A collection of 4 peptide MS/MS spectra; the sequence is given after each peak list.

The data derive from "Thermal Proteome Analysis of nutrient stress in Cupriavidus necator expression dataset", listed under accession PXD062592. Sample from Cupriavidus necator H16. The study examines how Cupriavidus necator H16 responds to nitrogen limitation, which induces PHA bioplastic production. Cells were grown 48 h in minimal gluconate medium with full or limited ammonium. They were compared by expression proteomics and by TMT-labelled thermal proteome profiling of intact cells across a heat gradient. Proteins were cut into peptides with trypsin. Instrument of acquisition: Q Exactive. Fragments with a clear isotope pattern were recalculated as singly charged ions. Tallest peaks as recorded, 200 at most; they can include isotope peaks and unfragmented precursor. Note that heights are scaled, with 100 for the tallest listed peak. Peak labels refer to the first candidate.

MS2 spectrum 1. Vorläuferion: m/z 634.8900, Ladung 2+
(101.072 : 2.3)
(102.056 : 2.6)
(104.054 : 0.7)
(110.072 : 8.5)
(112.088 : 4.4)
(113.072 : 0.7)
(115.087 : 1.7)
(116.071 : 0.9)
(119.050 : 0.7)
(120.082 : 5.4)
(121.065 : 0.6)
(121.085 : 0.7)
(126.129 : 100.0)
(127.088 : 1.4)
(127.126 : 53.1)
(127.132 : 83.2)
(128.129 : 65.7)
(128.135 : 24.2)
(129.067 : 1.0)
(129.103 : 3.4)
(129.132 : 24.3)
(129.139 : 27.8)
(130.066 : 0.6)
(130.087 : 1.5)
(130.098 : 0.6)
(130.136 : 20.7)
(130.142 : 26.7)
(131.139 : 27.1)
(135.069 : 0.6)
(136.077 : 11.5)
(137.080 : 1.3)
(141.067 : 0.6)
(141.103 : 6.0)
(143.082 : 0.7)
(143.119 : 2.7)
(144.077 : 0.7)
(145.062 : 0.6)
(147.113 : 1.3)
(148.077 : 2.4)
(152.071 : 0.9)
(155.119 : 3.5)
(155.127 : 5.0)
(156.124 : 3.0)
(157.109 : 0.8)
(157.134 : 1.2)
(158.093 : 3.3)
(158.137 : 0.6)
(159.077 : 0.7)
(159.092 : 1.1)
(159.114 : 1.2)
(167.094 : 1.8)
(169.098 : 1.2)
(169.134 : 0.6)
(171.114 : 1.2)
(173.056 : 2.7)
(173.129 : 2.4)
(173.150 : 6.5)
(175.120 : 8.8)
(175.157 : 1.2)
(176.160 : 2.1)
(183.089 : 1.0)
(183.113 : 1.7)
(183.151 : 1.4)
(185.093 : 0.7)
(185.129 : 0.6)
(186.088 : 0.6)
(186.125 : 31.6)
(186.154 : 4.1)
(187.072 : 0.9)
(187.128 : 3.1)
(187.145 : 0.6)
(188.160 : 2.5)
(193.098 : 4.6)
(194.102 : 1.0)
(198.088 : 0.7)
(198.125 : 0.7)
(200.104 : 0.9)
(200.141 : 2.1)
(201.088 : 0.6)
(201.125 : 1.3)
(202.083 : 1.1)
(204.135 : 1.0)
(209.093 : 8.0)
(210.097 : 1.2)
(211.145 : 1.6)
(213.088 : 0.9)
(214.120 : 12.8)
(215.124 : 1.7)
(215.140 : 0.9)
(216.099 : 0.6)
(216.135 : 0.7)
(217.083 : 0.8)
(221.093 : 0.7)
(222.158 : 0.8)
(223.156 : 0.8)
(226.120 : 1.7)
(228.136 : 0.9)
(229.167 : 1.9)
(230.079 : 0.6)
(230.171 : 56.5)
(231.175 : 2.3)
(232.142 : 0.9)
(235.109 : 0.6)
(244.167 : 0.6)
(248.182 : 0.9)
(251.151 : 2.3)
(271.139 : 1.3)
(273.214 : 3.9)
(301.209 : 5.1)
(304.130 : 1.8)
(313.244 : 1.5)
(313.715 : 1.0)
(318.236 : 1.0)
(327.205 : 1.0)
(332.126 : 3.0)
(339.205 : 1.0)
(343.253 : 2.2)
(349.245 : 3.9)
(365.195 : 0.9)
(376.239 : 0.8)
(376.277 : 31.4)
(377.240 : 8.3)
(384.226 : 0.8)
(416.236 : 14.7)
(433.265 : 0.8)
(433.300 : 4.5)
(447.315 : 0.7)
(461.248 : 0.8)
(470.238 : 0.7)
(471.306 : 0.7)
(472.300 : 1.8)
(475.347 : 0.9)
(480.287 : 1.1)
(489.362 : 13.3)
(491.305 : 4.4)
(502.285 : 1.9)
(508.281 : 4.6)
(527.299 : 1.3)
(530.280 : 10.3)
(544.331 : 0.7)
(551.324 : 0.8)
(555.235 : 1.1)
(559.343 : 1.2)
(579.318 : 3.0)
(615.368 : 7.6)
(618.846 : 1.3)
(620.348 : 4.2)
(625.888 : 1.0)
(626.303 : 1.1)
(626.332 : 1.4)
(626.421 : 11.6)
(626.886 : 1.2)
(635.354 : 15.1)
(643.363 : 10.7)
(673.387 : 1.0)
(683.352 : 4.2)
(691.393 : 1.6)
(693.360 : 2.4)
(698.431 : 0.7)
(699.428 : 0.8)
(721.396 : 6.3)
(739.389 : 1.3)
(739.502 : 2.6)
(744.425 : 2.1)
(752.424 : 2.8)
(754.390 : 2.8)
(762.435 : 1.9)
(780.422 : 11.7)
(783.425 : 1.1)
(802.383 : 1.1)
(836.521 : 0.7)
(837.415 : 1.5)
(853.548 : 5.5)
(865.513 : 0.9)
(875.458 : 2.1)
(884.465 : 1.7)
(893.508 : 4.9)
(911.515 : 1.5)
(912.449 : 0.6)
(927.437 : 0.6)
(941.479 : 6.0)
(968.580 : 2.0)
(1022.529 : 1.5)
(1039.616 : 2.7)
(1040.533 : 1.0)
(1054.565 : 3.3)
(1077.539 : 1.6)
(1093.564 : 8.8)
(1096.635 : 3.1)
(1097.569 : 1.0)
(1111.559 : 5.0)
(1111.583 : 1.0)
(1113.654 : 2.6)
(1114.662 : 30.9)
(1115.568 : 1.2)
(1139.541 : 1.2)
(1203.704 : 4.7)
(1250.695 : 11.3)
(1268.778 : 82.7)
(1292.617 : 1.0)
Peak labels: imm H (110.072) | tag reporter (126.129) | tag reporter (127.126) | tag reporter (127.132) | tag reporter (128.129) | tag reporter (128.135) | tag reporter (129.132) | tag reporter (129.139) | tag reporter (130.136) | tag reporter (130.142) | tag reporter (131.139) | intact tag (230.171) | intact tag 13C (231.175) | a1 (273.214) | b1 (301.209) | NIH internal (365.195) | y1 (376.277) | b2 (416.236) | y2 (489.362) | a3 (502.285) | b3 (530.280) | a4 (615.368) | prec-H2O++ (625.888) | b4-NH3 (626.332) | y3 (626.421) | b4 (643.363) | y4 (739.502) | a5 (752.424) | b5 (780.422) | y5-NH3 (836.521) | y5 (853.548) | a6 (865.513) | b6 (893.508) | y6 (968.580) | prec (1268.778)
Match: (tmt)-ADNIHLK(tmt), probability 99%

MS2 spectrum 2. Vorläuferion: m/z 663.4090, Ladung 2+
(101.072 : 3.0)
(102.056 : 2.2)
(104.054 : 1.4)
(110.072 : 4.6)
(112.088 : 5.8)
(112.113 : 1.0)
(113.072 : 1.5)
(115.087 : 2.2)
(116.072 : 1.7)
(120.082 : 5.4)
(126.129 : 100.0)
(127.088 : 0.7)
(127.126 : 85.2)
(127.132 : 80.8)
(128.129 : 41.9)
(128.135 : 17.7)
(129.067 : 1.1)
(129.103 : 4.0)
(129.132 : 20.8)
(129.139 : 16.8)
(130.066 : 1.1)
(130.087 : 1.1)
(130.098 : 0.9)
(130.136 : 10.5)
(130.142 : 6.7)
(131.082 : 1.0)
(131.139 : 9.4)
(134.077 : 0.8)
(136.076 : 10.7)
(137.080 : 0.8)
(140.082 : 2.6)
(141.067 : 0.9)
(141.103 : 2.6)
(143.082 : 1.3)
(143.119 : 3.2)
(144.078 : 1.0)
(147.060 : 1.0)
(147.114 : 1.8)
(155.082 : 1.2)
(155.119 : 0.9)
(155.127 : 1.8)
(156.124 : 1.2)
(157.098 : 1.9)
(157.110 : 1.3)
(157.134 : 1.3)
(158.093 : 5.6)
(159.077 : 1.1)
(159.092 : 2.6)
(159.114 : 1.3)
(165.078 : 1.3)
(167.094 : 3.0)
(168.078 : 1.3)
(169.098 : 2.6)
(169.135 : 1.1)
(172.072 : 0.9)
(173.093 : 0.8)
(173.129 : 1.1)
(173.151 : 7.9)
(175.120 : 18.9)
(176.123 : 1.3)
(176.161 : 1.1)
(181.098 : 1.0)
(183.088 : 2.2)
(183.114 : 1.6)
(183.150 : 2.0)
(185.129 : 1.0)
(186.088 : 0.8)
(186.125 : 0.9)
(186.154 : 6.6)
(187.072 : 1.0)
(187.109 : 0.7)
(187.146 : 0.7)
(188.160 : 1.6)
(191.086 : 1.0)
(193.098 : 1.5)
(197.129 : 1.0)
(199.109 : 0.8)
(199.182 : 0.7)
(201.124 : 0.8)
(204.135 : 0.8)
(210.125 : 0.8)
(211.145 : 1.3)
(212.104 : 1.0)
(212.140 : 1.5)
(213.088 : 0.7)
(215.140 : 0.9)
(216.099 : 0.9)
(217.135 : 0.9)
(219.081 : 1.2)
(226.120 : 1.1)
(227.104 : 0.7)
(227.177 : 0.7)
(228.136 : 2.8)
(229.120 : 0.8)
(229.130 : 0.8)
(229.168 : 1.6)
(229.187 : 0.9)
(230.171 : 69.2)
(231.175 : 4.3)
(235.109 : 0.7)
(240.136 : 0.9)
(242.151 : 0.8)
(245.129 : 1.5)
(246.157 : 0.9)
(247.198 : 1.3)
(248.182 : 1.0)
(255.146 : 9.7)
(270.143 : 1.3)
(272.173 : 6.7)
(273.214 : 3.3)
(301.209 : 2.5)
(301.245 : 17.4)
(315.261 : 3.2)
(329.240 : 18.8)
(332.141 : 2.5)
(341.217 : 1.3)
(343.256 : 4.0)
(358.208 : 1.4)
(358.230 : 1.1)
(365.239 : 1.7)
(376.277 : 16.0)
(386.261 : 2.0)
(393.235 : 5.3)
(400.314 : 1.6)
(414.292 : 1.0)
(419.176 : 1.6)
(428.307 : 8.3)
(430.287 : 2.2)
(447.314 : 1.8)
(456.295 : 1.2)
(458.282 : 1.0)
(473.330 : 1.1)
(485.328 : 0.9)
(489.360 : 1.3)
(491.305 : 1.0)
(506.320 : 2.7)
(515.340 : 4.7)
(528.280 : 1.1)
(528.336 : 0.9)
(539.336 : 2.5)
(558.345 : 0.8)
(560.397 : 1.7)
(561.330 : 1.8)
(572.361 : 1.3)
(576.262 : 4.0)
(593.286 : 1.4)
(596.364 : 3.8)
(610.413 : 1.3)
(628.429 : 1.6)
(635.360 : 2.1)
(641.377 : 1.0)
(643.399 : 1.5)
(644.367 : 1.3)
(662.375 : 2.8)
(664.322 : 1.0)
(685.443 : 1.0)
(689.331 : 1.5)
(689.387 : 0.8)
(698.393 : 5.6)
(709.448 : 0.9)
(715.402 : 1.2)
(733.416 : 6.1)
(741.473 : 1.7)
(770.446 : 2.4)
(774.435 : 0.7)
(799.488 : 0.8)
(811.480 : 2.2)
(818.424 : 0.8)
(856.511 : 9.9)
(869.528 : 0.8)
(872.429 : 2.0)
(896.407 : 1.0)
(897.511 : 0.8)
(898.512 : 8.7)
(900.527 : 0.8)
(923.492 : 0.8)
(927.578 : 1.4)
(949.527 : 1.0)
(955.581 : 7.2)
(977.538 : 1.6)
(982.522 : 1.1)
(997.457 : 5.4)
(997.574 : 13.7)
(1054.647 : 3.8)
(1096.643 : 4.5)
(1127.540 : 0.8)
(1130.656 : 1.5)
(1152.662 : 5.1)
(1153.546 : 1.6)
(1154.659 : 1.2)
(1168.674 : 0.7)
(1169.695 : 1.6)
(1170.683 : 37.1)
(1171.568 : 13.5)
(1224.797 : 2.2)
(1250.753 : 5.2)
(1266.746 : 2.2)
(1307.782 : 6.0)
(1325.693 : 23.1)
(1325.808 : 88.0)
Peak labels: imm R-NH3 (112.088) | tag reporter (126.129) | tag reporter (127.126) | tag reporter (127.132) | tag reporter (128.129) | tag reporter (128.135) | tag reporter (129.132) | tag reporter (129.139) | tag reporter (130.136) | tag reporter (130.142) | tag reporter (131.139) | y1-H2O (157.110) | y1-NH3 (158.093) | GGG internal (172.072) | y1 (175.120) | y1 13C (176.123) | LGG internal (228.136) | intact tag (230.171) | intact tag 13C (231.175) | y2-NH3 (255.146) | y2 (272.173) | a1 (301.245) | b1 (329.240) | a2 (400.314) | b2 (428.307) | b3 (515.340) | b4-H2O (610.413) | b4 (628.429) | y7 (641.377) | b5 (685.443) | y8 (698.393) | b7 (799.488) | y9 (811.480) | b8 (856.511) | y10 (898.512) | b9 (955.581) | y11 (997.574) | b10 (1054.647) | prec (1325.808)
Match: (tmt)-VVSLGGGGVVPR, probability 99%

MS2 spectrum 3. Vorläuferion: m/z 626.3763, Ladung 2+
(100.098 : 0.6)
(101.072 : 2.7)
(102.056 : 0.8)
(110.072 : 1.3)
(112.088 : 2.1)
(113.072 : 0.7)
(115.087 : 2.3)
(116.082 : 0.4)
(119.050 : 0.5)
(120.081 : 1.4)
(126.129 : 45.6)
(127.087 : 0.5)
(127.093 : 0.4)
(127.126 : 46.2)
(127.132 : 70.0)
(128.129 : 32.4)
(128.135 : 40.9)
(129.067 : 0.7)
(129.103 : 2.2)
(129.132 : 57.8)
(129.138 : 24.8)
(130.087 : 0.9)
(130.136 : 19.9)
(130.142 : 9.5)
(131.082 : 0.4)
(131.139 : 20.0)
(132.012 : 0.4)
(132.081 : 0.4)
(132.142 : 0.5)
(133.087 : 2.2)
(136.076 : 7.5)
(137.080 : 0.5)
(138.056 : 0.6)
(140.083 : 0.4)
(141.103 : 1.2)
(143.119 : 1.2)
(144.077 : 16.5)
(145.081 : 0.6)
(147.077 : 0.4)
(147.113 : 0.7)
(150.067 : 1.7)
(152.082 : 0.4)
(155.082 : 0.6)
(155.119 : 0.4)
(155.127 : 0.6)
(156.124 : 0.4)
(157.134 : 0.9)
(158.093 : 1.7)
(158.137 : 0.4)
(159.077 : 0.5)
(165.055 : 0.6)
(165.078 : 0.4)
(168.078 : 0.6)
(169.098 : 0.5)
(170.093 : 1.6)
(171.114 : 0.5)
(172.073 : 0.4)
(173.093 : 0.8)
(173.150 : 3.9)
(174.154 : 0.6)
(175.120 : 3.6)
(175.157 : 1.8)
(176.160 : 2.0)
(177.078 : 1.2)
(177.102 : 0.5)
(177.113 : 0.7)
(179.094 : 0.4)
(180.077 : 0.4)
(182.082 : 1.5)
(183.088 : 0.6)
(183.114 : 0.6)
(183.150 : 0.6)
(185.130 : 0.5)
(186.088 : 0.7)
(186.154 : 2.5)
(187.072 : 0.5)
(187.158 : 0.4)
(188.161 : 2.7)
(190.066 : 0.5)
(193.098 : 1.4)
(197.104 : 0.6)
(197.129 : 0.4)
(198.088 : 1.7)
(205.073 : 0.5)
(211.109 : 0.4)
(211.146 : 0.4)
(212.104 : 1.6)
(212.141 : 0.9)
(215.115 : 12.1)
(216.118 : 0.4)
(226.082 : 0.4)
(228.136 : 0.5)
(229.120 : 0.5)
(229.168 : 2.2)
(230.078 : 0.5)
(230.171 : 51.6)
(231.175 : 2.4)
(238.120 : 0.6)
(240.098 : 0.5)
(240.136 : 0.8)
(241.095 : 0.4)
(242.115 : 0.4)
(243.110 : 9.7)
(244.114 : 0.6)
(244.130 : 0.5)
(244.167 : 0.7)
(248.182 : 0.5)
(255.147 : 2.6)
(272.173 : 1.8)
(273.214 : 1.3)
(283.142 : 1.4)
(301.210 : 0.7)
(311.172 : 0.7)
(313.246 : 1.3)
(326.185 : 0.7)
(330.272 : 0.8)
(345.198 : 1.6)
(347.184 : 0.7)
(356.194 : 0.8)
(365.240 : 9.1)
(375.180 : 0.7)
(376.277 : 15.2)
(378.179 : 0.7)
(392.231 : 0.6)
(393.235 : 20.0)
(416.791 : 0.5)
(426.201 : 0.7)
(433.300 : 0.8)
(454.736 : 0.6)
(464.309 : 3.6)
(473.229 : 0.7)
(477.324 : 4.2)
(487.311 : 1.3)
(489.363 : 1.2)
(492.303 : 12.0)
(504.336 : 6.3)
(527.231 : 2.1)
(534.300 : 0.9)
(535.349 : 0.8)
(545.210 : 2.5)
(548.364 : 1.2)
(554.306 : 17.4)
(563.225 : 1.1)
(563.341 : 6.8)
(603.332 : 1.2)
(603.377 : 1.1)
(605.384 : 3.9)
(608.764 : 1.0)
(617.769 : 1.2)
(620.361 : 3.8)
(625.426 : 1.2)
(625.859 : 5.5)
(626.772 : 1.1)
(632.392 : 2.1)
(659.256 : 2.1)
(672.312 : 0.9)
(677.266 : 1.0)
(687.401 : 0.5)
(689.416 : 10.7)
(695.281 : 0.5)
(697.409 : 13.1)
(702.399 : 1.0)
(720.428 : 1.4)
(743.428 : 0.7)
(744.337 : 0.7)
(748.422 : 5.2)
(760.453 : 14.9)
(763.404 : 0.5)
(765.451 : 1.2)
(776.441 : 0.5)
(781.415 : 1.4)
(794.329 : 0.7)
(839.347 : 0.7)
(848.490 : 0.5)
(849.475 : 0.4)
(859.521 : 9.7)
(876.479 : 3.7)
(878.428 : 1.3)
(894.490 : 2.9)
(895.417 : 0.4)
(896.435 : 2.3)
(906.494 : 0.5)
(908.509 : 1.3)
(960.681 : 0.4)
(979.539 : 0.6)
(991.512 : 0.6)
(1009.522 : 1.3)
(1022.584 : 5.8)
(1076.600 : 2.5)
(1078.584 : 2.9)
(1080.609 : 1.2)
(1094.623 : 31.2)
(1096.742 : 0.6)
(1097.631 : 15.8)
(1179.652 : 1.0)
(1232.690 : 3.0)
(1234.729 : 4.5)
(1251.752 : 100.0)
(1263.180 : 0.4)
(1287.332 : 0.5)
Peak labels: imm Q (101.072) | tag reporter (126.129) | tag reporter (127.126) | tag reporter (127.132) | tag reporter (128.129) | tag reporter (128.135) | tag reporter (129.132) | tag reporter (129.138) | tag reporter (130.136) | tag reporter (130.142) | tag reporter (131.139) | tag reporter 13C (132.142) | imm Y (136.076) | imm Y 13C (137.080) | VAG internal (228.136) | intact tag (230.171) | intact tag 13C (231.175) | VAGQ internal (356.194) | a1 (365.240) | y1 (376.277) | b1 (393.235) | a2 (464.309) | y2-NH3 (487.311) | b2 (492.303) | y2 (504.336) | a3 (535.349) | b3 (563.341) | b4 (620.361) | y3 (632.392) | y4 (689.416) | a5 (720.428) | y5-NH3 (743.428) | b5 (748.422) | y5 (760.453) | a6 (848.490) | y6 (859.521) | b6 (876.479) | prec (1251.752)
Match: (tmt)-YVAGQQK(tmt), probability 99%

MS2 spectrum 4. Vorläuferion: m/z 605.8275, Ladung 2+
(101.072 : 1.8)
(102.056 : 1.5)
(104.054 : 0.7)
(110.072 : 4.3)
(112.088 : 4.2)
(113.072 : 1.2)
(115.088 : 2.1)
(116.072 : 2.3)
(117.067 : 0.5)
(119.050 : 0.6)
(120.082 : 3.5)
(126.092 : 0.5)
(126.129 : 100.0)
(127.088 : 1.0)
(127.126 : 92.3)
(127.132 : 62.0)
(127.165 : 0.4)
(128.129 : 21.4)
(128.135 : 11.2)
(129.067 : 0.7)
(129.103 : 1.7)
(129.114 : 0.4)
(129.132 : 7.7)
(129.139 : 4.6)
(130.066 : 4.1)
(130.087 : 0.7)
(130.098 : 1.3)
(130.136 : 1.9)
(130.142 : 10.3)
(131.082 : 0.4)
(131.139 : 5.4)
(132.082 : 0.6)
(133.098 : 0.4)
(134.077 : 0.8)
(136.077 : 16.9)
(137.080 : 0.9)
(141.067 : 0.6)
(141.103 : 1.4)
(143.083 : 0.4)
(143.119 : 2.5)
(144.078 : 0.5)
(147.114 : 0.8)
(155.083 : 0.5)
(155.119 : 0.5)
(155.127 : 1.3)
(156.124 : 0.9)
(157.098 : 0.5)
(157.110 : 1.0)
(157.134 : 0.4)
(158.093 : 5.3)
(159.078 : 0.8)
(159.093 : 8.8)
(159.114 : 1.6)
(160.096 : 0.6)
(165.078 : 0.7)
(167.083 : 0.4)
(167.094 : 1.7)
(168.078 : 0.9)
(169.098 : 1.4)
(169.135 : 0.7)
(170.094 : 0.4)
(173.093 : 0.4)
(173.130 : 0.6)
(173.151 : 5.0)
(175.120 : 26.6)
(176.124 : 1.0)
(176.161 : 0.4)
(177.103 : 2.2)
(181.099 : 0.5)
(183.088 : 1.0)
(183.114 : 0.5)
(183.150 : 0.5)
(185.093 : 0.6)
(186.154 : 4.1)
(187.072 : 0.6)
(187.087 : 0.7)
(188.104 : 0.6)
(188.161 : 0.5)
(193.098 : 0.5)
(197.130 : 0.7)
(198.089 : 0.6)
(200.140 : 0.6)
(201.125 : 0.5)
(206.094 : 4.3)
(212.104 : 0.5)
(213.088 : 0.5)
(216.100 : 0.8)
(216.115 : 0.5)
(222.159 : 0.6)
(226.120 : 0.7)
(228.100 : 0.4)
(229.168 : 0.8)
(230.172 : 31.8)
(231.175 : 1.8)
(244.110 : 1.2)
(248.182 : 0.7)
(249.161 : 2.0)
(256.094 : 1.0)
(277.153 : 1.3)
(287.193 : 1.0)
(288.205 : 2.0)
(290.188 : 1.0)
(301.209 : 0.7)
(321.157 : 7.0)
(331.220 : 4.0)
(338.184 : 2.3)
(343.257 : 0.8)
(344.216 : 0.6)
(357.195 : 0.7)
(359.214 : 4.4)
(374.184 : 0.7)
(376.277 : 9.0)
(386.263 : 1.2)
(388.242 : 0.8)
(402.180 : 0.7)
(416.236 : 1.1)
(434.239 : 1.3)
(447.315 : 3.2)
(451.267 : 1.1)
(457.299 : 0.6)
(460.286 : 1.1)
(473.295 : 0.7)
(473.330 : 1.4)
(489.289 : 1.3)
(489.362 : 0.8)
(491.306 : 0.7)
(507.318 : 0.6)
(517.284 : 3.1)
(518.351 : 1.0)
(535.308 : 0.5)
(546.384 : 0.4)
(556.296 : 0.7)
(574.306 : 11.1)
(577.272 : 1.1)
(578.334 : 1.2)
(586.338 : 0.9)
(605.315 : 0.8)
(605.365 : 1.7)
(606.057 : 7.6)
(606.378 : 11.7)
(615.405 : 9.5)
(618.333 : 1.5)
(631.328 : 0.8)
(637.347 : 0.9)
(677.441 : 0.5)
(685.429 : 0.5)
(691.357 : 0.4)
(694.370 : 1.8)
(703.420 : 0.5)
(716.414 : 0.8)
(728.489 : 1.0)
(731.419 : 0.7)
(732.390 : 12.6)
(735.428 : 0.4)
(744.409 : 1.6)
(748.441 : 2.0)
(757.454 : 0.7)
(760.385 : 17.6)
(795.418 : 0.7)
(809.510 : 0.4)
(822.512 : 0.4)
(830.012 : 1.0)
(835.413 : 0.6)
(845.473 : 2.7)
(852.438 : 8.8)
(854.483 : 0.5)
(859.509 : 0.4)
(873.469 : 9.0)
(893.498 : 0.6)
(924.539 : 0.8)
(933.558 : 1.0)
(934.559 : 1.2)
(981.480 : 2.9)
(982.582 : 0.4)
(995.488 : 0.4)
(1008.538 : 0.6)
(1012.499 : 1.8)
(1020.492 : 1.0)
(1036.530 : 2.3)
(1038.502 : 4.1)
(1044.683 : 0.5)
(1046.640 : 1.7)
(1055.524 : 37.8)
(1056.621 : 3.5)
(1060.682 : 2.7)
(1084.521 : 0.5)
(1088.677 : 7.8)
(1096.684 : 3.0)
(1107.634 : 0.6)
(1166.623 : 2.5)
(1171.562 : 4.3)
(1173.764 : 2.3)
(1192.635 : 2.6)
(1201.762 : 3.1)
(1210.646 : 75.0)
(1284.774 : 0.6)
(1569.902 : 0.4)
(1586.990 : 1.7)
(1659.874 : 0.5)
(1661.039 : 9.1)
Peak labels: imm E (102.056) | imm R-NH3 (112.088) | tag reporter (126.129) | tag reporter (127.126) | tag reporter (127.132) | tag reporter (128.129) | tag reporter (128.135) | imm R (129.114) | tag reporter (129.132) | tag reporter (129.139) | tag reporter (130.136) | tag reporter (130.142) | tag reporter (131.139) | imm Y (136.077) | imm Y 13C (137.080) | y1-H2O (157.110) | y1-NH3 (158.093) | imm W (159.093) | imm W 13C (160.096) | y1 (175.120) | y1 13C (176.124) | GTG-H2O internal (198.089) | GTG internal (216.100) | intact tag (230.172) | intact tag 13C (231.175) | y2-NH3 (321.157) | a1 (331.220) | y2 (338.184) | GWL internal (357.195) | b1 (359.214) | a2 (388.242) | GTGW internal (402.180) | b2 (416.236) | y3-NH3 (434.239) | y3 (451.267) | a3 (489.289) | b3 (517.284) | b4-H2O (556.296) | b4 (574.306) | y4 (637.347) | y5 (694.370) | a5 (732.390) | b5 (760.385) | y6 (795.418) | y7-NH3 (835.413) | a6 (845.473) | y7 (852.438) | b6 (873.469) | a7 (1008.538) | b7 (1036.530) | prec (1210.646)
Match: (tmt)-EGTGWLYR, probability 99%